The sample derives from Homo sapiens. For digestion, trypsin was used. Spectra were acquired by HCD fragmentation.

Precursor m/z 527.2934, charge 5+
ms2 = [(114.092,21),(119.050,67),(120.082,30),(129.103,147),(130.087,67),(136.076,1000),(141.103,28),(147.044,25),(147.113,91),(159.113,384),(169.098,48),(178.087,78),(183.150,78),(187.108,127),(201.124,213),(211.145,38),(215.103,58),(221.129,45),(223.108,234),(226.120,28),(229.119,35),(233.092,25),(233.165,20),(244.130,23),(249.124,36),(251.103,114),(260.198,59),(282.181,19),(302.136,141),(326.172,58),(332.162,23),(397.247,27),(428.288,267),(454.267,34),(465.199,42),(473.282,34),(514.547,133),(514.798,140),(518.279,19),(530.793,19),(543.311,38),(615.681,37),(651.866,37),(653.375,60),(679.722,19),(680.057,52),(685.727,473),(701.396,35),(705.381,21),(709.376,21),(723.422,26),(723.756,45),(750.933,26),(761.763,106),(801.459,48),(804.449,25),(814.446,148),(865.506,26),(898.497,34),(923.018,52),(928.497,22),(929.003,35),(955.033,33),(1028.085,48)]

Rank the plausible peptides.
YSVDIPLDKTVVNKDVFRDPALK (0.99)

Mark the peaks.
  120.082 F immonium
  129.103 y1-H2O
  130.087 y1-NH3
  136.076 Y immonium
  141.103 internal-PA-CO
  147.113 y1
  159.113 internal-SV-CO
  169.098 internal-PA
  183.150 internal-IP-CO
  187.108 internal-SV
  201.124 internal-TV
  211.145 internal-IP
  215.103 internal-VD
  223.108 a2
  229.119 internal-DI
  233.092 b2-H2O
  244.130 internal-DK
  251.103 b2
  260.198 y2
  282.181 internal-PAL
  302.136 internal-SVD
  326.172 internal-DIP
  332.162 b3-H2O
  428.288 y4
  454.267 internal-PLDK
  465.199 b4
  473.282 y8²⁺
  530.793 y9²⁺
  543.311 y5
  615.681 y16³⁺
  651.866 y11²⁺
  653.375 y17³⁺
  685.727 y18³⁺
  701.396 y12²⁺
  723.422 y19³⁺
  723.756 y19³⁺ isotope
  750.933 y13²⁺
  761.763 y20³⁺
  801.459 y14²⁺
  865.506 y15²⁺
  923.018 y16²⁺
  1028.085 y18²⁺

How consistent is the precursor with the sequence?
Theory gives m/z 527.2927; the error is then +1.3 ppm.

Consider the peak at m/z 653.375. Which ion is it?
What appears at m/z 653.375 is y17³⁺, namely the last 17 residues (LDKTVVNKDVFRDPALK), charge 3+.